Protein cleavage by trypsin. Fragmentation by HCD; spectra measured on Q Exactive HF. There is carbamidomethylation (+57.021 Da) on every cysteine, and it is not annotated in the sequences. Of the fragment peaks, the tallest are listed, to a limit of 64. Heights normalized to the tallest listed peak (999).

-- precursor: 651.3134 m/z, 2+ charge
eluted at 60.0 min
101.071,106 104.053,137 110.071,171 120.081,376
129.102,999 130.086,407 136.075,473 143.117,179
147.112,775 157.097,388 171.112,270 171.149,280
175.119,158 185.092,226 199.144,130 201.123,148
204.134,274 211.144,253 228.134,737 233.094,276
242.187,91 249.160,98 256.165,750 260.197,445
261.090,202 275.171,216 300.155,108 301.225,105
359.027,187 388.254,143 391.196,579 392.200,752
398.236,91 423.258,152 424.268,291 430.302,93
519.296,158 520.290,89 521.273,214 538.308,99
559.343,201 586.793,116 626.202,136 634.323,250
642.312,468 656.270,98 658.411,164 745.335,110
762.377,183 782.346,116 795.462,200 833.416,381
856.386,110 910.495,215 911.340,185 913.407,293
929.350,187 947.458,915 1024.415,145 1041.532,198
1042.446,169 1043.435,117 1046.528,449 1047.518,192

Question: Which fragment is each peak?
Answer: 104.05 -> imm M | 110.07 -> imm H | 129.10 -> y1-H2O | 130.09 -> y1-NH3 | 147.11 -> y1 | 233.09 -> a2 | 242.19 -> y2-H2O | 260.20 -> y2 | 261.09 -> b2 | 300.16 -> internal EGL | 398.24 -> y7 2+ | 430.30 -> y4 | 521.27 -> y9 2+ | 559.34 -> y5 | 586.79 -> y10 2+ | 626.20 -> b5-H2O | 642.31 -> p-H2O 2+ | 658.41 -> y6 | 795.46 -> y7 | 910.50 -> y8 | 911.34 -> b8-H2O | 929.35 -> b8 | 1024.42 -> b9-H2O | 1041.53 -> y9

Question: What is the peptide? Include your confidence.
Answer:
#1 EMMDHVEGLLK, 99%
Probable second peptide in the scan: GVVVNAQDMLAGK, charge 2, m/z 651.35; its peaks: 157.10 -> b2 | 204.13 -> y2 | 256.17 -> b3 | 275.17 -> y3 | 388.25 -> y4 | 519.30 -> y5 | 634.32 -> y6 | 762.38 -> y7 | 833.42 -> y8 | 947.46 -> y9 | 1046.53 -> y10